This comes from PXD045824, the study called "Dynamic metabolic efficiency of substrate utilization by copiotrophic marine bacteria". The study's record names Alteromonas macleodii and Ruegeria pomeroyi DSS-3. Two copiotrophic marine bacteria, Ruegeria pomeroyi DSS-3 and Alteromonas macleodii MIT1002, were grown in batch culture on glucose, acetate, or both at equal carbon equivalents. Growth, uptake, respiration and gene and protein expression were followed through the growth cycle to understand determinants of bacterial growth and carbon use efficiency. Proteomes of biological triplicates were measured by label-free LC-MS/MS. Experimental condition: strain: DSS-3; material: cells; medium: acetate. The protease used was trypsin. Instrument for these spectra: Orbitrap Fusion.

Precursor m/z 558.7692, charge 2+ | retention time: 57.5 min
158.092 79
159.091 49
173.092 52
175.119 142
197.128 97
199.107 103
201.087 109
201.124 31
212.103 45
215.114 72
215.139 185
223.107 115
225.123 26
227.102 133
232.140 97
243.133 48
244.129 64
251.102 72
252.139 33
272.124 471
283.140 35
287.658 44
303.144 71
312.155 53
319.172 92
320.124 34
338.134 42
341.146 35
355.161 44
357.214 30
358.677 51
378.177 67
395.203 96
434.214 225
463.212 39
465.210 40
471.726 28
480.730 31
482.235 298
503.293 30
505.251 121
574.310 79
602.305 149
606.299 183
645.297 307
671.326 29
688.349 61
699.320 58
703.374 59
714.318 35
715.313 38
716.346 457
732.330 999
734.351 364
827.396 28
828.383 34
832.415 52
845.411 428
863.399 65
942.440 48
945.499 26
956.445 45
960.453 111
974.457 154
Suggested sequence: AAEISYSYGR
Certainty: 0.99
PTMs: none
Molecular formula: C49H73N13O17
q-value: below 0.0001
Protein: Lipoprotein, putative (SPO1154, Q5LUA1)
Position in protein: 52-61
Taxon: Ruegeria pomeroyi
Residues whose order the peaks leave open: none
Peak annotations:
158.092 79 y1-17
159.091 49 ?
173.092 52 internal-AE-28
175.119 142 y1
197.128 97 ?
199.107 103 ?
201.087 109 internal-AE
201.124 31 internal-IS
212.103 45 ?
215.114 72 y2-17
215.139 185 internal-EI-28
223.107 115 internal-SY-28
225.123 26 internal-EI-18
227.102 133 ?
232.140 97 y2
243.133 48 internal-EI
244.129 64 a3
251.102 72 internal-SY
252.139 33 ?
272.124 471 b3
283.140 35 ?
287.658 44 ?
303.144 71 ?
312.155 53 ?
319.172 92 ?
320.124 34 internal-SYS-18
338.134 42 internal-SYS
341.146 35 ?
355.161 44 ?
357.214 30 ?
358.677 51 ?
378.177 67 y3-17
395.203 96 y3
434.214 225 ?
463.212 39 ?
465.210 40 y4-17
471.726 28 ?
480.730 31 ?
482.235 298 y4
503.293 30 ?
505.251 121 ?
574.310 79 ?
602.305 149 ?
606.299 183 ?
645.297 307 y5
671.326 29 ?
688.349 61 ?
699.320 58 ?
703.374 59 ?
714.318 35 y6-18
715.313 38 ?
716.346 457 ?
732.330 999 y6
734.351 364 ?
827.396 28 y7-18
828.383 34 y7-17
832.415 52 ?
845.411 428 y7
863.399 65 ?
942.440 48 ?
945.499 26 ?
956.445 45 y8-18
960.453 111 ?
974.457 154 y8
Likely interfering peptide: YRNPANPEQTWSGR, charge 3, m/z 559.27; its peaks: 319.172 y3 | 434.214 b3 | 505.251 y4 | 602.305 b5 | 606.299 y5 | 716.346 b6 | 863.399 y7 | 942.440 b8 | 960.453 y8